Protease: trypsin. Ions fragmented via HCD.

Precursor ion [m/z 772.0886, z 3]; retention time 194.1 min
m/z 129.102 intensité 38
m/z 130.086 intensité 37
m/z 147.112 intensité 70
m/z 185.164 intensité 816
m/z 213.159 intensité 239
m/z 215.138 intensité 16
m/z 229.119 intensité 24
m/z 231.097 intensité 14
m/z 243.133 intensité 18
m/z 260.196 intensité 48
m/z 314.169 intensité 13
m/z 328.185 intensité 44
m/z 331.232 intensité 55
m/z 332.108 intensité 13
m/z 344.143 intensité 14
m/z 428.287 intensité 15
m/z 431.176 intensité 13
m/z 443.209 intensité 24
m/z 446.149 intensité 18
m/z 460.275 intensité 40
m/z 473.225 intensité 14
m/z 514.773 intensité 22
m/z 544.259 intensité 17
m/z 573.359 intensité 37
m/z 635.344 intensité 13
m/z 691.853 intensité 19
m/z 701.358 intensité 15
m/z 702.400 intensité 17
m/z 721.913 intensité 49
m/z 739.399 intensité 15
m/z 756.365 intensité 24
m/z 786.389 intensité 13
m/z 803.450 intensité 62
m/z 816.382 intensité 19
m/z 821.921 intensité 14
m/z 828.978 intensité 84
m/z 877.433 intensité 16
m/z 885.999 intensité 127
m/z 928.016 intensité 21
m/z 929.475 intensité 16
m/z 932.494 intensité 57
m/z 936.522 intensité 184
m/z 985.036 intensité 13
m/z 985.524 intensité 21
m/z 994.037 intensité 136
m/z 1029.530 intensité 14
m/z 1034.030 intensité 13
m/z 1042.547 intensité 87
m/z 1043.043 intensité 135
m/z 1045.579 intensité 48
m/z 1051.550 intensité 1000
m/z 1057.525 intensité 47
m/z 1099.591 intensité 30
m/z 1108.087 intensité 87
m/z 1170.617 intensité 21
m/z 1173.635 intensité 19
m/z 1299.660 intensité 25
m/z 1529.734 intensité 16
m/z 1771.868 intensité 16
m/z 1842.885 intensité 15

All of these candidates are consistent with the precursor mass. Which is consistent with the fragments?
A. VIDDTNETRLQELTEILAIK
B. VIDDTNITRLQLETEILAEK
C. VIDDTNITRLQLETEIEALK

Chosen: C (VIDDTNITRLQLETEIEALK).

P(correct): 99%
Ions assigned: 1051.550 = y18(2+); 185.164 = a2; 213.159 = b2; 936.522 = y16(2+); 994.037 = y17(2+); 1043.043 = y18-NH3(2+); 885.999 = y15(2+); 1042.547 = y18-H2O(2+); 1108.087 = y19(2+); 828.978 = y14(2+); 147.112 = y1; 803.450 = y7; 932.494 = y8; 331.232 = y3; 721.913 = y12(2+); 1045.579 = y9; 260.196 = y2; 328.185 = b3; 460.275 = y4; 129.102 = y1-H2O; 130.086 = y1-NH3; 573.359 = y5; 229.119 = int(ID); 443.209 = b4; 514.773 = b9(2+); 985.524 = y17-NH3(2+); 928.016 = y16-NH3(2+); 1173.635 = y10; 446.149 = int(DDTN); 243.133 = int(LE); 702.400 = y6; 544.259 = b5; 215.138 = int(IT); 473.225 = int(LETE); 344.143 = int(IDD); 231.097 = int(ET); 314.169 = int(IEA); 985.036 = y17-H2O(2+); 635.344 = b11(2+); 332.108 = int(DDT)